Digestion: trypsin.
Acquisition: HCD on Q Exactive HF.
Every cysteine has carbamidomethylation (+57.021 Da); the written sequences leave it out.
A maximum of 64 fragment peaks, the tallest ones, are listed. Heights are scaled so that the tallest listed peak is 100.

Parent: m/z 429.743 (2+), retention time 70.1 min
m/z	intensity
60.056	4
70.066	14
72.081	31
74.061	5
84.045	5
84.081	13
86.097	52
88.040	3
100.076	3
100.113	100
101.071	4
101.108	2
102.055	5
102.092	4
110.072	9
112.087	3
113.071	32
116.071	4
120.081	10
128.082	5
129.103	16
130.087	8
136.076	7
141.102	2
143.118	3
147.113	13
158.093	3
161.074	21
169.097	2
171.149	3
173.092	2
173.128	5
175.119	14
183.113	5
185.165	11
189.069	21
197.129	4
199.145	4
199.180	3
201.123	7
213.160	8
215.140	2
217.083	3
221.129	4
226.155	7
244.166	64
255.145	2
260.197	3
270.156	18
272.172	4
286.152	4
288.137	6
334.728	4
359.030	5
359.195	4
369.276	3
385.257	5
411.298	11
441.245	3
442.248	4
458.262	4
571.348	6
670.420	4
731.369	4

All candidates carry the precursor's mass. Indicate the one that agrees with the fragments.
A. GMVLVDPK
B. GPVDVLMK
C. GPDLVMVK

Choice A (GMVLVDPK). The b and y ions that match come to 8 for A, 1 for B and 1 for C.

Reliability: 0.99
Ions assigned:
m/z 70.066: immonium P
m/z 72.081: immonium V
m/z 84.081: immonium K-NH3
m/z 86.097: immonium L/I
m/z 88.040: immonium D
m/z 101.108: immonium K
m/z 129.103: y1-H2O
m/z 130.087: y1-NH3
m/z 147.113: y1
m/z 161.074: a2
m/z 189.069: b2
m/z 226.155: y2-H2O
m/z 244.166: y2
m/z 288.137: b3
m/z 359.195: y3
m/z 458.262: y4
m/z 571.348: y5
m/z 670.420: y6